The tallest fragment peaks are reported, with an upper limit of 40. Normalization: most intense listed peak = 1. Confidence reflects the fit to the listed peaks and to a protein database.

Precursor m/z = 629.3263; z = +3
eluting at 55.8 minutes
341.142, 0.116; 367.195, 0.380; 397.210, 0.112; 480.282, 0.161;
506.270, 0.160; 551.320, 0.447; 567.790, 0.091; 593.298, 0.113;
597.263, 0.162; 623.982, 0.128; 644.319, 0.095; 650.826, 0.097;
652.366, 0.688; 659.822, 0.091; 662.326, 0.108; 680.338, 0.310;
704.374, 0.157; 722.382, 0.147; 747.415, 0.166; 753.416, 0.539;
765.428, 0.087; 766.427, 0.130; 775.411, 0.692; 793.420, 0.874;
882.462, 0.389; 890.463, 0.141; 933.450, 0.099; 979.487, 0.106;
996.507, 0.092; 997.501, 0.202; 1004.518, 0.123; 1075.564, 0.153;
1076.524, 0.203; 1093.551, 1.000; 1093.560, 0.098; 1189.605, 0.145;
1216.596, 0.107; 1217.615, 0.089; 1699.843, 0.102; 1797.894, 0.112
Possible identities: {"APTVHSSLPNETTAIYGK": "99%"}
Formula: C83H132N22O28
Theoretical neutral mass: 1884.9581 Da
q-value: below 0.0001
Protein: Nascent polypeptide-associated complex subunit beta (btf3, Q92371)
Observed mass: 1884.957 Da
Order not shown by the fragments: A1-H5, Y16-K18
Peaks accounted for: y3 (367.195); b8 2+ (397.210); y4 (480.282); b5 (506.270); y5 (551.320); b6 (593.298); y6 (652.366); b13-NH3 2+ (659.822); b7-H2O (662.326); b7 (680.338); y7 (753.416); a8 (765.428); b8-H2O (775.411); b8 (793.420); y8 (882.462); b9 (890.463); y9-NH3 (979.487); y9 (996.507); b10 (1004.518); y10-NH3 (1076.524); y10 (1093.551); y11-NH3 (1189.605); b12-H2O (1216.596); y16-H2O (1699.843); y17-NH3 (1797.894)

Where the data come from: This one is from Schizosaccharomyces pombe 927. Conditions of this sample: material: mitochondria; extract: anti-cMyc immunoprecipitate. Peptides were generated by digestion with trypsin. The instrument in this experiment was timsTOF Pro.